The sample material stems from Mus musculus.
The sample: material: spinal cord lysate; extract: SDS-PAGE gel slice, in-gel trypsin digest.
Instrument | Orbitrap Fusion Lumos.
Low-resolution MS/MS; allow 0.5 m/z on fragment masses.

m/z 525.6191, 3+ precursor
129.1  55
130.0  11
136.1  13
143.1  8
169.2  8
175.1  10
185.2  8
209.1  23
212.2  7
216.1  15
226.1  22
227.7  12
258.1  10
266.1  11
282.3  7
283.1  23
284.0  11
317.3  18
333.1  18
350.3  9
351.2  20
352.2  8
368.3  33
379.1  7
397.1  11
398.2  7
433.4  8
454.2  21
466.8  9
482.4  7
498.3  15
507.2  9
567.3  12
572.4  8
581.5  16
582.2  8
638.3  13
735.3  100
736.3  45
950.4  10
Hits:
1. (-17.03)-QNGIQTSKPALHAAR, confident
Modified residues: ammonia loss on the N-terminus | Chemical formula: C67H111N23O21 | Theoretical neutral mass: 1573.8325 Da | Bonds covered: 10 of 14 | Protein: Syntaxin-5 (Stx5, Q8K1E0) | Protein positions: 75-89 | Organism: Mus musculus | Neutral mass: 1573.835 Da | Order taken from the database: Q1-N2, I4-Q5, S7-K8
Annotated peaks:
y1+: 175.1
b2-NH3+: 209.1
b2+: 226.1
y4++: 227.7
b3-NH3+: 266.1
b3+: 283.1
y3+: 317.3
y10+++: 351.2
y7++: 368.3
b4-NH3+: 379.1
y4+: 454.2
y9-H2O++: 466.8
b5-NH3+: 507.2
y5+: 567.3
y11-H2O++: 581.5
y6+: 638.3
y7+: 735.3
y7+ isotope: 736.3
y9+: 950.4